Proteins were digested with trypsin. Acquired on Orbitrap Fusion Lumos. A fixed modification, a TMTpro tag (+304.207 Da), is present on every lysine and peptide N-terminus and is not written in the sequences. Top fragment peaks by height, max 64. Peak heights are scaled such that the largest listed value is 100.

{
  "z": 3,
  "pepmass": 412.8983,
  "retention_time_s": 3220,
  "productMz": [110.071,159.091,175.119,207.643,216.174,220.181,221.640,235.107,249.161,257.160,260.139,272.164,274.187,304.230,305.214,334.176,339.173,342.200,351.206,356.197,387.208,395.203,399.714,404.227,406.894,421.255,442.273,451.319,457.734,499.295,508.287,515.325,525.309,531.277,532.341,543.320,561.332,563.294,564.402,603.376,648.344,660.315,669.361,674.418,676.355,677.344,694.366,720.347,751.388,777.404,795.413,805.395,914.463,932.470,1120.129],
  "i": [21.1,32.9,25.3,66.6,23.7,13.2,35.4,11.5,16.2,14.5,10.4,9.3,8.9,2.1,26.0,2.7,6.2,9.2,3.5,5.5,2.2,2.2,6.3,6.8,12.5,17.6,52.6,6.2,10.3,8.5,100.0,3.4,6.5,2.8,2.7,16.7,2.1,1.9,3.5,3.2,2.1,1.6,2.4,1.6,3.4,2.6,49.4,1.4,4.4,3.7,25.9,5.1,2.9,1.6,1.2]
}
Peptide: HTWSFVR
Confidence in the match: confident
Other contenders: -
Molecular formula: C52[13C]7H86N14[15N]2O13 | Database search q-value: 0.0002 | Precursor neutral mass: 1235.673 Da
Assigned peaks: H immonium 110.071, W immonium 159.091, y1 175.119, b1++ 221.640, int(SF) 235.107, y2-NH3 257.160, b2++ 272.164, y2 274.187, whole tag 305.214, int(SFV) 334.176, y5-NH3++ 339.173, b3-H2O++ 356.197, b4-H2O++ 399.714, y3-NH3 404.227, precursor-H2O+++ 406.894, y3 421.255, b1 442.273, y4 508.287, a2 515.325, b2-H2O 525.309, b2 543.320, y5-H2O 676.355, y5-NH3 677.344, y5 694.366, y6-H2O 777.404, y6 795.413